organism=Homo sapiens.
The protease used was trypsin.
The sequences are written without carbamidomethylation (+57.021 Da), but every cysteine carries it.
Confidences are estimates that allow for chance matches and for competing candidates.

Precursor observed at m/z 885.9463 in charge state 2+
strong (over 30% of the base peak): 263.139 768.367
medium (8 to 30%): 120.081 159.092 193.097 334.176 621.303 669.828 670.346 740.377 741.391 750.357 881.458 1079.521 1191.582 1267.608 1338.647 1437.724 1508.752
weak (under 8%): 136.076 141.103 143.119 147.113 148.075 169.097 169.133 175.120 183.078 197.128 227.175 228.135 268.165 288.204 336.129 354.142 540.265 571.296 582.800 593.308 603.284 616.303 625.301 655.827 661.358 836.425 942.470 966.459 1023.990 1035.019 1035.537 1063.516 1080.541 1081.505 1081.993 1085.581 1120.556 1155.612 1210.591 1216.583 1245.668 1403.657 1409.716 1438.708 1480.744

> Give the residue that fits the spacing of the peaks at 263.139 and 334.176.
The match is alanine (A): gap 71.037, residue mass 71.037.

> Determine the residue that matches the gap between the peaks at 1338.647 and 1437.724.
The difference is 99.077, which corresponds to valine (V), residue mass 99.068.

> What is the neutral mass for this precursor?
It comes to 1769.878 Da, via (m/z − 1.00728) × 2.

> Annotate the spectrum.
{"120.08": "imm F", "141.10": "int(AP-28)", "148.08": "y1-18", "169.10": "int(AP)", "228.14": "int(GAV)", "263.14": "y2", "268.17": "int(PGL)", "334.18": "y3", "336.13": "b3-18", "354.14": "b3", "593.31": "a6", "603.28": "b6-18", "621.30": "b6", "625.30": "b12-18(2+)", "669.83": "b13(2+)", "740.38": "a7", "750.36": "b7-18", "768.37": "b7", "1063.52": "b10", "1210.59": "b11", "1245.67": "y12-18", "1267.61": "b12", "1338.65": "b13", "1409.72": "a14", "1437.72": "b14", "1508.75": "b15"}

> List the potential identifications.
ESHPGLFPPTFGAVAPF - 99%

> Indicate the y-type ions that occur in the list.
y2 and y3.

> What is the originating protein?
Nidogen-1 (NID1, P14543), residues 91 to 107.

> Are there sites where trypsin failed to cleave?
There are none.